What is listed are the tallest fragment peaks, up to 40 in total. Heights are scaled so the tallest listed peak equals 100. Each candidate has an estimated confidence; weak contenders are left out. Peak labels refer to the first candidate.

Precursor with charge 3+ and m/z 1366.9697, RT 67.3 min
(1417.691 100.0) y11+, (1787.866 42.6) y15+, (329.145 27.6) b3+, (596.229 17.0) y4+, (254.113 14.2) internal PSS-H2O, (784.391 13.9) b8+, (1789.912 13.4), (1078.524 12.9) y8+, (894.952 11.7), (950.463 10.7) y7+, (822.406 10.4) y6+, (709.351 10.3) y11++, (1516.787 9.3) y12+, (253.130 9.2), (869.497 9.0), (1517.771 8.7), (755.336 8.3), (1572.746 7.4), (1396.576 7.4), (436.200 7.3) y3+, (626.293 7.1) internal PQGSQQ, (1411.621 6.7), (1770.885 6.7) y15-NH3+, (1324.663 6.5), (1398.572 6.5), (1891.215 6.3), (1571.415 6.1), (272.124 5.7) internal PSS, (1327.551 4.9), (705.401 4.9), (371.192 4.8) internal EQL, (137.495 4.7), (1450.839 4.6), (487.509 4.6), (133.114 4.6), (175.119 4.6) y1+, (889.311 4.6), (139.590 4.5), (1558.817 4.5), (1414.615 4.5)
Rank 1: AEQLPSSAPQGSQQEQGEEESLPSSVPELQQLLC[Carbamidomethyl]C[Carbamidomethyl]TR as its M+1 isotope
Match probability: 20%
Also possible: AEQLPSSAPQGSQQEQ[Deamidated]GEEESLPSSVPELQQLLC[Carbamidomethyl]C[Carbamidomethyl]TR (prob. 20%); AEQLPSSAPQGSQQ[Deamidated]EQGEEESLPSSVPELQQLLC[Carbamidomethyl]C[Carbamidomethyl]TR (prob. 15%); AEQLPSSAPQGSQ[Deamidated]QEQGEEESLPSSVPELQQLLC[Carbamidomethyl]C[Carbamidomethyl]TR (prob. 15%)
Neutral mass: 4097.887 Da (M+1 peak)

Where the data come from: Species sampled: Homo sapiens. Sample conditions: clinical group: histologically normal; time: adult; material: monocytes; extract: basic reversed-phase peptide fractionation; method: basic reversed-phase fractionation, LTQ Orbitrap Elite; fraction: 14. Proteolytic enzyme: trypsin. The fragments were produced by HCD.